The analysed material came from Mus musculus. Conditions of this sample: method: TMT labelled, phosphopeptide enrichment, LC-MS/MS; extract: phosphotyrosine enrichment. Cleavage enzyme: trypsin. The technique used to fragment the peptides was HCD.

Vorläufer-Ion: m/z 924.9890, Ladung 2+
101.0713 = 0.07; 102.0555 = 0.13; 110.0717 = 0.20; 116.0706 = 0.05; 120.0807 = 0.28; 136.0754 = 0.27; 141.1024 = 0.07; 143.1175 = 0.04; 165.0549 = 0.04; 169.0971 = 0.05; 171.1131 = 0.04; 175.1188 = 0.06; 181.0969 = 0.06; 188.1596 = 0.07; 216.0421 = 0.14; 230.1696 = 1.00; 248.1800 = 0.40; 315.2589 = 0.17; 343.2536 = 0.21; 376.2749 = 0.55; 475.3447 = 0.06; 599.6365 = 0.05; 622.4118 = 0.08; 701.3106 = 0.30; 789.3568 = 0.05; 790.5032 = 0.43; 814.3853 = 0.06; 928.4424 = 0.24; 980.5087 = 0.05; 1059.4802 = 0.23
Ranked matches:
* [+229.1629]-LY[+79.9663]DLNMPAFVK[+229.1629]	99%
Theoretical neutral mass: 1847.9662 Da; Matched intensity: 76%; Cleavages seen: 8 of 10; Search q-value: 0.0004; From protein: SH2/SH3 adapter protein Nck1 (Nck1, Q99M51); Precursor neutral mass: 1847.963 Da; Order taken from the database: Y2-D3, P7-A8
Explained peaks:
101.0713 = 0.07 (none); 102.0555 = 0.13 (none); 110.0717 = 0.20 (none); 116.0706 = 0.05 (none); 120.0807 = 0.28 (imm(F)); 136.0754 = 0.27 (imm(Y)); 141.1024 = 0.07 (int PA-28); 143.1175 = 0.04 (none); 165.0549 = 0.04 (none); 169.0971 = 0.05 (int PA); 171.1131 = 0.04 (none); 175.1188 = 0.06 (none); 181.0969 = 0.06 (none); 188.1596 = 0.07 (none); 216.0421 = 0.14 (imm(Y(ph))); 230.1696 = 1.00 (intact tag); 248.1800 = 0.40 (none); 315.2589 = 0.17 (a1); 343.2536 = 0.21 (b1); 376.2749 = 0.55 (y1); 475.3447 = 0.06 (y2); 599.6365 = 0.05 (none); 622.4118 = 0.08 (y3); 701.3106 = 0.30 (b3); 789.3568 = 0.05 (none); 790.5032 = 0.43 (y5); 814.3853 = 0.06 (b4); 928.4424 = 0.24 (b5); 980.5087 = 0.05 (none); 1059.4802 = 0.23 (b6)